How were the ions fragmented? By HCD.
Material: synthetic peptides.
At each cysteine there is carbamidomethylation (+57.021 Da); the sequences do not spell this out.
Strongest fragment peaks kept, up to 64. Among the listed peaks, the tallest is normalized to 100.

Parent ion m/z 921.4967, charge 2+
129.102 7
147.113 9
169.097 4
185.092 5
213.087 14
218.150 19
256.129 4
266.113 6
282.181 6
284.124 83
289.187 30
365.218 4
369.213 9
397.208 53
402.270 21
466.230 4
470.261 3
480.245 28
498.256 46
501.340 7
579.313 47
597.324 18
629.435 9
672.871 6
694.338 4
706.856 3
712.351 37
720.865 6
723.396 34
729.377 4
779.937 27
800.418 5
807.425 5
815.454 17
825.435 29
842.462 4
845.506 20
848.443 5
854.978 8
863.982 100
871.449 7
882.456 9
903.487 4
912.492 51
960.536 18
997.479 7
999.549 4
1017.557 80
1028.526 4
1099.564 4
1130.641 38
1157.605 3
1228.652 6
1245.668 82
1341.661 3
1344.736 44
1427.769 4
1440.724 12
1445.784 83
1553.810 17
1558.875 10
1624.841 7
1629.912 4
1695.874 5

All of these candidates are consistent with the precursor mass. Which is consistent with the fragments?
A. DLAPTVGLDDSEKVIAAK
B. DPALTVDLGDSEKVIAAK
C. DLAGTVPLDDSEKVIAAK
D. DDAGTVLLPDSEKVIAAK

DPALTVDLGDSEKVIAAK, listed as B. Matching b and y ions: 27 for A, 36 for B, 19 for C and 18 for D.

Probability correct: 0.99
Peak identities:
y1-H2O+: 129.102
y1+: 147.113
internal PA: 169.097
a2+: 185.092
b2+: 213.087
y2+: 218.150
a3+: 256.129
b3-H2O+: 266.113
internal PAL: 282.181
b3+: 284.124
y3+: 289.187
a4+: 369.213
b4+: 397.208
y4+: 402.270
a5+: 470.261
b5-H2O+: 480.245
b5+: 498.256
y5+: 501.340
b6-H2O+: 579.313
b6+: 597.324
y6+: 629.435
y13++: 672.871
b7-H2O+: 694.338
b7+: 712.351
b14++: 720.865
y14++: 723.396
y15++: 779.937
b8-H2O+: 807.425
y16++: 815.454
b8+: 825.435
y8+: 845.506
b17++: 848.443
y17-H2O++: 854.978
y17++: 863.982
b9+: 882.456
precursor-H2O++: 912.492
y9+: 960.536
b10+: 997.479
y10-H2O+: 999.549
y10+: 1017.557
y11+: 1130.641
y12-NH3+: 1228.652
y12+: 1245.668
b13+: 1341.661
y13+: 1344.736
y14-H2O+: 1427.769
b14+: 1440.724
y14+: 1445.784
b15+: 1553.810
y15+: 1558.875
b16+: 1624.841
y16+: 1629.912
b17+: 1695.874